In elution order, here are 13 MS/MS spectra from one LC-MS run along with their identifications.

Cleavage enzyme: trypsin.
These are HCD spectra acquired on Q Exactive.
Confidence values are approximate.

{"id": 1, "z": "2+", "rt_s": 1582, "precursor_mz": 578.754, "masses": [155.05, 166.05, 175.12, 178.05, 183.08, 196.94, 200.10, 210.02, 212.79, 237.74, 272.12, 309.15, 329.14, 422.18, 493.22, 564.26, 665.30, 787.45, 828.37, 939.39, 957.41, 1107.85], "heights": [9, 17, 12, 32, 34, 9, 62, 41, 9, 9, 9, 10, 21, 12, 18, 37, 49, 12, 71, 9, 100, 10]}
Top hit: AQEYTAAC(+57.02)SR
How sure: 0.99
Modifications: carbamidomethylation on C8; Matched intensity: 71%; Residues whose order the peaks leave open: A1-Q2, C8-S9
Peak identities: 957.41 -> y8 | 828.37 -> y7 | 200.10 -> b2 | 665.30 -> y6 | 564.26 -> y5 | 183.08 -> b2-NH3 | 329.14 -> b3 | 493.22 -> y4 | 422.18 -> y3 | 175.12 -> y1

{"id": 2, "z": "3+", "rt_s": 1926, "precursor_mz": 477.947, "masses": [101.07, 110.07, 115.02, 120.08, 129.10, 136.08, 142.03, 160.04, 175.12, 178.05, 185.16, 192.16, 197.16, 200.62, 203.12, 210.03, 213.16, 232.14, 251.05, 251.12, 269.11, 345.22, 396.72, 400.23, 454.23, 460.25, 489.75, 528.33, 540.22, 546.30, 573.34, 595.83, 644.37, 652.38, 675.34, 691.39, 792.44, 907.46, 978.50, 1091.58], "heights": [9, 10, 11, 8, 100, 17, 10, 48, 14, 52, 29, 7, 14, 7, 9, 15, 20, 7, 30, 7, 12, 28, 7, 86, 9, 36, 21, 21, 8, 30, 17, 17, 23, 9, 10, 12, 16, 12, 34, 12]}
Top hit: KLVIADTYKPAGR
How sure: 0.99
Modifications: none; Matched intensity: 39%; Residues whose order the peaks leave open: P10-A11
Peak identities: 400.23 -> y4 | 978.50 -> y9 | 546.30 -> y10 2+ | 489.75 -> y9 2+ | 528.33 -> y5 | 136.08 -> imm. Y | 595.83 -> y11 2+ | 792.44 -> y7 | 175.12 -> y1 | 691.39 -> y6 | 1091.58 -> y10 | 907.46 -> y8 | 454.23 -> y8 2+ | 652.38 -> y12 2+ | 396.72 -> y7 2+ | 232.14 -> y2 | 200.62 -> y4 2+

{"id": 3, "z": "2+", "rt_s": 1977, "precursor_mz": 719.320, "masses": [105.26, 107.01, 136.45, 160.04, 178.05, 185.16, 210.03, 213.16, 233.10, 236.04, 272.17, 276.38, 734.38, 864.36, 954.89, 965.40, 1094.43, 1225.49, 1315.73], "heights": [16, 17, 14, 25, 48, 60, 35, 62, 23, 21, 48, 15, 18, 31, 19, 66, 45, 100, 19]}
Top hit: IVMETC(+57.02)SESEPR
How sure: 0.90
Modifications: carbamidomethylation on C6; Matched intensity: 60%; Residues whose order the peaks leave open: I1-V2, C6-E10, P11-R12
Peak identities: 1225.49 -> y10 | 965.40 -> y8 | 213.16 -> b2 | 185.16 -> a2 | 272.17 -> y2 | 1094.43 -> y9 | 864.36 -> y7

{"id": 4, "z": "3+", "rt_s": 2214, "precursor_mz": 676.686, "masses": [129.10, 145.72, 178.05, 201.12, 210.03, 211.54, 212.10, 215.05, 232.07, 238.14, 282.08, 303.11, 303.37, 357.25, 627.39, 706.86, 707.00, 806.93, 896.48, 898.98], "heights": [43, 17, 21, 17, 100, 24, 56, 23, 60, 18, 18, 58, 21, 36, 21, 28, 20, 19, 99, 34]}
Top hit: AC(+57.02)ALTVAETSKPGDAQAPLK
How sure: 0.90
Modifications: carbamidomethylation on C2; Matched intensity: 57%; Residues whose order the peaks leave open: A1-C2, T5-V6, A7-K11, P12-D14, A15-A17, P18-K20
Peak identities: 896.48 -> y9 | 232.07 -> b2 | 303.11 -> b3 | 129.10 -> y1-H2O | 357.25 -> y3 | 898.98 -> y18 2+ | 706.86 -> y14 2+ | 627.39 -> y6 | 806.93 -> y16 2+ | 201.12 -> int. TV

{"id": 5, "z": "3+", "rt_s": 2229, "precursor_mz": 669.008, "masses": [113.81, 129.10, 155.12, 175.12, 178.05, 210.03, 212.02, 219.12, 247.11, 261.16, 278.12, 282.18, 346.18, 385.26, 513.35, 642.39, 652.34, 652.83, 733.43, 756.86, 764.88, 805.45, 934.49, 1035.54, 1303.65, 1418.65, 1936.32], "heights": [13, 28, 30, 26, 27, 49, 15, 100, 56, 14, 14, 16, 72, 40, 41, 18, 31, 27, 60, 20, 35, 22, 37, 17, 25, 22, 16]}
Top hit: M(+15.99)VVIQDGPNTEYEKPLR
How sure: 0.99
Modifications: oxidation on M1; Matched intensity: 62%; Residues whose order the peaks leave open: M1-V2, I4-D6, G7-N9, P15-L16
Peak identities: 219.12 -> a2 | 346.18 -> b3 | 247.11 -> b2 | 513.35 -> y4 | 385.26 -> y3 | 934.49 -> y7 | 764.88 -> y13-H2O 2+ | 652.34 -> y11 2+ | 175.12 -> y1 | 1303.65 -> y11 | 805.45 -> y6 | 642.39 -> y5 | 1035.54 -> y8 | 282.18 -> b3-CH4SO

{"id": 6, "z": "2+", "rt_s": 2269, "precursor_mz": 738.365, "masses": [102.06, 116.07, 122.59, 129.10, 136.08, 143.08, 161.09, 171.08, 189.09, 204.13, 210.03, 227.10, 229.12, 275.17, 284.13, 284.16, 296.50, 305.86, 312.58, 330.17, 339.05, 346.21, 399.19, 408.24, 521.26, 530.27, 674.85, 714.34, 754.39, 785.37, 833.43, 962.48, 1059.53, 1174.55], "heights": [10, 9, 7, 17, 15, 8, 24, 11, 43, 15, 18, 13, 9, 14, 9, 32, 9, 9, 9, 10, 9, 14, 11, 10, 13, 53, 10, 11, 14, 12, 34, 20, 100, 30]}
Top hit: STIDPEGTSELAAGK
How sure: 0.99
Modifications: none; Matched intensity: 78%; Residues whose order the peaks leave open: S1-T2, G7-L11, G14-K15
Peak identities: 1059.53 -> y11 | 530.27 -> y11 2+ | 189.09 -> b2 | 833.43 -> y9 | 284.16 -> b3-H2O | 1174.55 -> y12 | 161.09 -> a2 | 962.48 -> y10 | 129.10 -> y1-H2O | 204.13 -> y2 | 275.17 -> y3 | 346.21 -> y4 | 227.10 -> int. PE | 521.26 -> y11-H2O 2+ | 171.08 -> b2-H2O | 399.19 -> b4-H2O | 102.06 -> imm. E | 330.17 -> int. TID | 284.13 -> int. PEG | 229.12 -> int. ID | 143.08 -> int. AA

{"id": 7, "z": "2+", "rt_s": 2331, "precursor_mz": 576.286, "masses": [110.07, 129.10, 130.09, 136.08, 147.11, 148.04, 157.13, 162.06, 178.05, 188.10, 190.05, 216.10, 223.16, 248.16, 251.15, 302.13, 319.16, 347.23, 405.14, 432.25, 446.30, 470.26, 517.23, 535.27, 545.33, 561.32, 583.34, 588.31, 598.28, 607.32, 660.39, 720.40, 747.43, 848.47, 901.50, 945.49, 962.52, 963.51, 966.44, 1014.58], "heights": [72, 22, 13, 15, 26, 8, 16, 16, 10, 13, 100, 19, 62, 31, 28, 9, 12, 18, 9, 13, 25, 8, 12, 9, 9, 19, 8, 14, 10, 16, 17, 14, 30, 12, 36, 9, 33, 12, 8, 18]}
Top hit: (+42.01)-M(+15.99)NTSVDVVTK
How sure: 0.99
Modifications: acetylation on the N-terminus and oxidation on M1; Matched intensity: 50%; Residues whose order the peaks leave open: none
Peak identities: 190.05 -> b1 | 962.52 -> y9 | 248.16 -> y2 | 747.43 -> y7 | 147.11 -> y1 | 446.30 -> y4 | 129.10 -> y1-H2O | 216.10 -> int. NT | 561.32 -> y5 | 347.23 -> y3 | 660.39 -> y6 | 162.06 -> a1 | 130.09 -> y1-NH3 | 188.10 -> int. NT-CO | 848.47 -> y8 | 945.49 -> y9-NH3 | 302.13 -> int. SVD | 405.14 -> b3
Another precursor seems to contribute: HIEVQLLGDK (2+, m/z 576.33): 251.15 -> b2 | 319.16 -> y3 | 432.25 -> y4 | 607.32 -> b5 | 901.50 -> y8 | 1014.58 -> y9

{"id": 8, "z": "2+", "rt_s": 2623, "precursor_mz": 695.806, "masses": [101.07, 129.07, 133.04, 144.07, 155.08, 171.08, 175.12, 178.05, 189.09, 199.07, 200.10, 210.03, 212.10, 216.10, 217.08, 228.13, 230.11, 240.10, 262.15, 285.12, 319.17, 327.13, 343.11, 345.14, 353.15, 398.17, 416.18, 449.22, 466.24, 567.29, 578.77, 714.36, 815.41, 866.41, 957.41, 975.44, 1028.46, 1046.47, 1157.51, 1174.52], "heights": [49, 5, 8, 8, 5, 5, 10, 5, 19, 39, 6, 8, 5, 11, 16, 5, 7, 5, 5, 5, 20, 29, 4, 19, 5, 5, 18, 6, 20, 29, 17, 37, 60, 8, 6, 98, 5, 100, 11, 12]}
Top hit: DTQAC(+57.02)TFTFGSR
How sure: 0.99
Modifications: carbamidomethylation on C5; Matched intensity: 88%; Residues whose order the peaks leave open: D1-T2
Peak identities: 1046.47 -> y9 | 975.44 -> y8 | 815.41 -> y7 | 101.07 -> imm. Q | 199.07 -> b2-H2O | 714.36 -> y6 | 327.13 -> b3-H2O | 567.29 -> y5 | 319.17 -> y3 | 466.24 -> y4 | 345.14 -> b3 | 189.09 -> a2 | 416.18 -> b4 | 578.77 -> y10-H2O 2+ | 217.08 -> b2 | 1174.52 -> y10 | 1157.51 -> y10-NH3 | 175.12 -> y1 | 133.04 -> imm. C(cam) | 230.11 -> int. TQ | 200.10 -> int. QA | 449.22 -> y4-NH3 | 398.17 -> b4-H2O | 262.15 -> y2 | 212.10 -> int. TQ-H2O | 1028.46 -> y9-H2O

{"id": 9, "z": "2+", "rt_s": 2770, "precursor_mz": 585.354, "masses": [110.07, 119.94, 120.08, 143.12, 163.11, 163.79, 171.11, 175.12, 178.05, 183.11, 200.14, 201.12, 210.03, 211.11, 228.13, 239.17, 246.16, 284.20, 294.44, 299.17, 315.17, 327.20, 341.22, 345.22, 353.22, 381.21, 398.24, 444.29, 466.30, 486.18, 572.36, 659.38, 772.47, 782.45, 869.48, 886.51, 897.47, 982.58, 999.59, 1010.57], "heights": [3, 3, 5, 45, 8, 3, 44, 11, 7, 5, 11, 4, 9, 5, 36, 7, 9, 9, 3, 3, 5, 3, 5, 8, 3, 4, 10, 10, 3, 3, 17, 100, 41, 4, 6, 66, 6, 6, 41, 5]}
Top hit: AVLNISQVVAR
How sure: 0.99
Modifications: none; Matched intensity: 85%; Residues whose order the peaks leave open: A1-V2
Peak identities: 659.38 -> y6 | 886.51 -> y8 | 143.12 -> a2 | 171.11 -> b2 | 772.47 -> y7 | 999.59 -> y9 | 228.13 -> int. LN | 572.36 -> y5 | 175.12 -> y1 | 200.14 -> int. LN-CO | 444.29 -> y4 | 398.24 -> b4 | 284.20 -> b3 | 246.16 -> y2 | 345.22 -> y3 | 869.48 -> y8-NH3 | 341.22 -> int. LNI | 315.17 -> int. NIS | 183.11 -> int. IS-H2O | 381.21 -> b4-NH3 | 201.12 -> int. IS | 327.20 -> int. VLN

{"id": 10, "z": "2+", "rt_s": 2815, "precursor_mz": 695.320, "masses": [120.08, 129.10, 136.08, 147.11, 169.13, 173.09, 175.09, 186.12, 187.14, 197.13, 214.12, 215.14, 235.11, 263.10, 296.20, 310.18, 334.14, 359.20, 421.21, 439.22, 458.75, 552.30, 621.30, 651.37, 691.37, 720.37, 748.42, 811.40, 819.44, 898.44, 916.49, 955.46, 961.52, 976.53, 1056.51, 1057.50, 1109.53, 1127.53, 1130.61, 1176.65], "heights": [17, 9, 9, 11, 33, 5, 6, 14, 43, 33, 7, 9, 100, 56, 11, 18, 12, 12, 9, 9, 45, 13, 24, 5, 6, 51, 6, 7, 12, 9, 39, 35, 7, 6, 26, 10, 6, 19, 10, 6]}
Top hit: DFATGSC(+57.02)VLEYK
How sure: 0.99
Modifications: carbamidomethylation on C7; Matched intensity: 49%; Residues whose order the peaks leave open: D1-F2
Peak identities: 235.11 -> a2 | 263.10 -> b2 | 955.46 -> y8 | 1056.51 -> y9 | 1127.53 -> y10 | 310.18 -> y2 | 120.08 -> imm. F | 552.30 -> y4 | 334.14 -> b3 | 147.11 -> y1 | 129.10 -> y1-H2O | 439.22 -> y3 | 136.08 -> imm. Y | 421.21 -> y3-H2O | 898.44 -> y7 | 811.40 -> y6 | 1109.53 -> y10-H2O | 173.09 -> int. AT | 651.37 -> y5

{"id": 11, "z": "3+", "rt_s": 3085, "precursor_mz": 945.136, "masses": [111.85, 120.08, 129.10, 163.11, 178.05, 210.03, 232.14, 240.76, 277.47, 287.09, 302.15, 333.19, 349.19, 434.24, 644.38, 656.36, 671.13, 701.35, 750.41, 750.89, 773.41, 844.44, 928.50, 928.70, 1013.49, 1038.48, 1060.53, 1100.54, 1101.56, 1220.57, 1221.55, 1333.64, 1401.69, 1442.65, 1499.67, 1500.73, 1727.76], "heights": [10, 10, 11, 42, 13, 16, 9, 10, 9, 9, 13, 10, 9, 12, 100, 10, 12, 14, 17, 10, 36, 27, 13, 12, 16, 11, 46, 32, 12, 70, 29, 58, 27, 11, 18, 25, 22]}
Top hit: LKGIEEEDVSPGFVLC(+57.02)DTAEPITTGR
How sure: 0.90
Modifications: carbamidomethylation on C16; Matched intensity: 58%; Residues whose order the peaks leave open: L1-S10, P11-F13, D17-T18, P21-I22, G25-R26
Peak identities: 644.38 -> y6 | 1220.57 -> y11 | 1333.64 -> y12 | 1060.53 -> y10 | 773.41 -> y7 | 1100.54 -> b10 | 1401.69 -> b13 | 844.44 -> y8 | 701.35 -> b13 2+ | 302.15 -> int. PGF | 434.24 -> y4 | 120.08 -> imm. F | 750.89 -> b14 2+ | 333.19 -> y3 | 232.14 -> y2

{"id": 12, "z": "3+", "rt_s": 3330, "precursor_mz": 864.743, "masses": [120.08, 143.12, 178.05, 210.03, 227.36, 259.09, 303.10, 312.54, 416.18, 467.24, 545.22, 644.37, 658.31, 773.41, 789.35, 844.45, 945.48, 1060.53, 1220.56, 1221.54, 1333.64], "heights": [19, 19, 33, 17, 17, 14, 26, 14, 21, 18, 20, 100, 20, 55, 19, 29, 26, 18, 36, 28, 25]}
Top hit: GIEEEDVSPGFVLC(+57.02)DTAEPITTGR
How sure: 0.90
Modifications: carbamidomethylation on C14; Matched intensity: 55%; Residues whose order the peaks leave open: G1-V12, D15-T16, P19-R24
Peak identities: 644.37 -> y6 | 773.41 -> y7 | 1220.56 -> y11 | 844.45 -> y8 | 1333.64 -> y12 | 143.12 -> a2 | 120.08 -> imm. F | 1060.53 -> y10 | 259.09 -> int. EE

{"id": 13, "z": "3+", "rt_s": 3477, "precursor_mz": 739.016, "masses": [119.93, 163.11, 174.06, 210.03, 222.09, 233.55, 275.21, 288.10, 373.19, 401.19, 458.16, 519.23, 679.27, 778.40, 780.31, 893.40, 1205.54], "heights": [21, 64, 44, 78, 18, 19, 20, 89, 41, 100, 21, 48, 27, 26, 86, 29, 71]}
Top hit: (+42.01)-MNIVQVGPEPSQITC(+57.02)PSC(+57.02)R
How sure: 0.90
Modifications: acetylation on the N-terminus, carbamidomethylation on C15 and carbamidomethylation on C18; Matched intensity: 67%; Residues whose order the peaks leave open: V4-E9, P10-Q12, P16-R19
Peak identities: 401.19 -> b3 | 288.10 -> b2 | 780.31 -> y6 | 1205.54 -> y10 | 519.23 -> y4 | 174.06 -> b1 | 373.19 -> a3 | 893.40 -> y7 | 679.27 -> y5